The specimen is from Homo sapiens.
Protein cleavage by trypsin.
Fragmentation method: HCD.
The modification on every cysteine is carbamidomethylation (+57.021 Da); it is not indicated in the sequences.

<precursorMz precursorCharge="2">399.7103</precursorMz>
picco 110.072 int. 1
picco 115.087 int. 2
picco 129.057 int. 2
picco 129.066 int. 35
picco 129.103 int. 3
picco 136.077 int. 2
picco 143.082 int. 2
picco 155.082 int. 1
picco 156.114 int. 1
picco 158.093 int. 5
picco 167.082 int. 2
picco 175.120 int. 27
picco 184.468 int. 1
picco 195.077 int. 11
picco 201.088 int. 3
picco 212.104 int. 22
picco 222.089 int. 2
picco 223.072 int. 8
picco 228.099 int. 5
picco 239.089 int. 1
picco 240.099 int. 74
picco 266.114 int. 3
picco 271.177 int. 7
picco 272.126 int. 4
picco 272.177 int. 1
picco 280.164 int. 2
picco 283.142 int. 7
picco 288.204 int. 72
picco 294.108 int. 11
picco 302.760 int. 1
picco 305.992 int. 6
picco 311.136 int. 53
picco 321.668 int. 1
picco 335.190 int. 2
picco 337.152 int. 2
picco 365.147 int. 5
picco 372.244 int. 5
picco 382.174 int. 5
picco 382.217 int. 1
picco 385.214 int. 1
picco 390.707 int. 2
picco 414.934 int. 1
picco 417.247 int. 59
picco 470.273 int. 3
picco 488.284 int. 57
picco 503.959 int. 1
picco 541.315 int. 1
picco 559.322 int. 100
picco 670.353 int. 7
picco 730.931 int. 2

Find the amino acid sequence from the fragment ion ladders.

In neutral form, the 2+ precursor at m/z 399.7103 has a mass of 797.406 Da.

The y ladder begins at 19.018 (water plus a proton) and is read from the C-terminus:
y1 175.120: +156.102 = R
y2 288.204: +113.084 = L/I
y3 417.247: +129.043 = E
y4 488.284: +71.037 = A
y5 559.322: +71.038 = A
MH+ - last y ion: 239.09 = an unassigned stretch

Reading from the N-terminal end, the b series starts at a proton (1.007):
b 240.099: +239.092 = an unassigned stretch
b 311.136: +71.037 = A
b 382.174: +71.038 = A
Last b -> MH+ - H2O (whole peptide): 398.23 = an unassigned stretch

These singly charged ions give only part of the sequence: (239.092 Da)AAELR. Any L could be I.

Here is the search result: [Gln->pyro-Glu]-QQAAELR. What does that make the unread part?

[Gln->pyro-Glu]-QQ accounts for the 239.092 gap (calc. 239.091).
Calculated mass 797.403 Da; observed 797.406 Da.

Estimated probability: 99%
Peak identities:
559.322 → y5
240.099 → b2
288.204 → y2
417.247 → y3
488.284 → y4
311.136 → b3
175.120 → y1
212.104 → a2
294.108 → b3-NH3
223.072 → b2-NH3
670.353 → y6-NH3
271.177 → y2-NH3
283.142 → a3
382.174 → b4
158.093 → y1-NH3
365.147 → b4-NH3
272.126 → internal AAE
201.088 → internal AE
470.273 → y4-H2O
280.164 → y5^2+
115.087 → internal AA-CO
143.082 → internal AA
390.707 → parent-H2O^2+
222.089 → b2-H2O
335.190 → y6-H2O^2+
541.315 → y5-H2O